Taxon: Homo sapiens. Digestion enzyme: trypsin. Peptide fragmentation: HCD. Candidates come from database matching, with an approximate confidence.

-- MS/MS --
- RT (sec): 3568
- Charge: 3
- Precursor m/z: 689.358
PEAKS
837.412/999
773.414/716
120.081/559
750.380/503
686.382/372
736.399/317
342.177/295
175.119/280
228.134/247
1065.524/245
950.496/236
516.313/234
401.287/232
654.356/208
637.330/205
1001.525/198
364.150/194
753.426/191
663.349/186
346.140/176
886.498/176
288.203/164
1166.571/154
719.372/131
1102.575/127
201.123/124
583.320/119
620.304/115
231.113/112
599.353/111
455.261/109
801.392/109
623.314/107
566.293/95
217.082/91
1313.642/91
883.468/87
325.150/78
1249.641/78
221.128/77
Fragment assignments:
175.119 y1+ +R
288.203 y2+ +I
401.287 y3+ +L
516.313 y4+ +D
663.349 y5+ +M(ox)
750.380 y6+ +S
837.412 y7+ +S
950.496 y8+ +L
1065.524 y9+ +D
1166.571 y10+ +T
1313.642 y11+ +F
228.134 b2+ +LN
342.177 b3+ +N
455.261 b4+ +L
583.320 b5+ +Q
654.356 b6+ +A
753.426 b7+ +V
599.353 y5-CH4SO+
686.382 y6-CH4SO+
773.414 y7-CH4SO+
886.498 y8-CH4SO+
1001.525 y9-CH4SO+
1102.575 y10-CH4SO+
1249.641 y11-CH4SO+
325.150 b3-NH3+
566.293 b5-NH3+
637.330 b6-NH3+
736.399 b7-NH3+
883.468 b8-NH3+
201.123 internal LS
217.082 internal TD
346.140 internal FTD-H2O
364.150 internal FTD
120.081 imm F
Candidate peptides:
* LNNLQAVFTDLSSM(ox)DLIR	99%
Intensity explained: 93%
Bond coverage: 16 of 17
Protein match: Dedicator of cytokinesis protein 5 (DOCK5, Q9H7D0)
Location: 274-291
Organism: Homo sapiens
Neutral mass: 2065.052 Da